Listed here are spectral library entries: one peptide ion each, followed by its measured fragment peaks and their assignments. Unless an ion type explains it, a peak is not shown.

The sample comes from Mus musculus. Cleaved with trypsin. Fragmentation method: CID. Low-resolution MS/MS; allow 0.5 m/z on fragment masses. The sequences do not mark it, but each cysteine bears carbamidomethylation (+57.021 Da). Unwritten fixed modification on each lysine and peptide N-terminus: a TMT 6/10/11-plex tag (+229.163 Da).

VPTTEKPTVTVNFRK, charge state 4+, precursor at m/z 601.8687
301.31 4 a1
329.29 10 b1
376.33 3 y1
550.29 15 y10³⁺
557.98 11 b6²⁺
593.10 5 y11³⁺
646.06 13 y9²⁺
677.27 3 b14³⁺
692.98 100 y14³⁺
748.18 2 b10-H2O²⁺
757.15 6 b10²⁺
Match confidence: 0.99

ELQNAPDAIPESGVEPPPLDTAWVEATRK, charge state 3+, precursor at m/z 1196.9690
600.16 4 b3
646.23 15 y9²⁺
704.28 3 y4
714.14 6 b4
785.20 16 b5
786.19 7 b5 13C
833.27 3 y5
857.04 10 y13²⁺
905.60 100 y14²⁺
932.46 2 y6
961.09 10 y15-H2O²⁺
997.26 13 b7
998.23 6 b7 13C
1068.37 9 b8
1069.32 6 b8 13C
1181.41 34 b9
1182.36 32 b9 13C
1290.53 4 y9
1291.40 4 y9 13C
1402.76 3 y24²⁺
1779.55 17 b15
1809.71 11 y14
Match confidence: 0.99